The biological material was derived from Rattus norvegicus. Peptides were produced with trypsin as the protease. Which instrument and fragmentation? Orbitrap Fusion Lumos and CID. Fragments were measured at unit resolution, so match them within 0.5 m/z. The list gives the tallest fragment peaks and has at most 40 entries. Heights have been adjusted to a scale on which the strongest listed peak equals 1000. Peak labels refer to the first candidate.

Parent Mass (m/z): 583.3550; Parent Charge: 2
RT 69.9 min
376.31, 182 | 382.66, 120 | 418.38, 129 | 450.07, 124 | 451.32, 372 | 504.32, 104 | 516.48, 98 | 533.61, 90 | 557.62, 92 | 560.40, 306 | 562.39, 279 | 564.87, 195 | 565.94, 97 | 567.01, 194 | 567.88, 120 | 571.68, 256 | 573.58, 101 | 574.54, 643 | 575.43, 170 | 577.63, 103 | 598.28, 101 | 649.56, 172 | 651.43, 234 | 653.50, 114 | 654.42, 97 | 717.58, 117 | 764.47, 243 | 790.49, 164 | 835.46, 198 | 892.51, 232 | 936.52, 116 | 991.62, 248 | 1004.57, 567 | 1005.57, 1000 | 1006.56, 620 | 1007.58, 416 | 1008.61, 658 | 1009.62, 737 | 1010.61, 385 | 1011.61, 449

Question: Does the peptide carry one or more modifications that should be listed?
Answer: Yep: a TMTpro tag on the N-terminus.

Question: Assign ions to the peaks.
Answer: y7 at 790.49 | b1 at 376.31 | b2 at 504.32 | b3 at 651.43 | b4 at 764.47 | b5 at 835.46 | b6 at 892.51 | b7 at 991.62 | p-H2O++ at 574.54

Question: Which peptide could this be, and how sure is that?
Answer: [+304.2071]-AQFLAGVR, probability 0.99

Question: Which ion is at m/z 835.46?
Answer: That peak, m/z 835.46, is b5: the first 5 residues (AQFLA), charge 1+.

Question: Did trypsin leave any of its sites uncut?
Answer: It has none.

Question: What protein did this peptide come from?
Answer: Acetylcholinesterase (Ache, P37136), residues 388 to 395.

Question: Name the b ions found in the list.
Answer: b1, b2, b3, b4, b5, b6 and b7.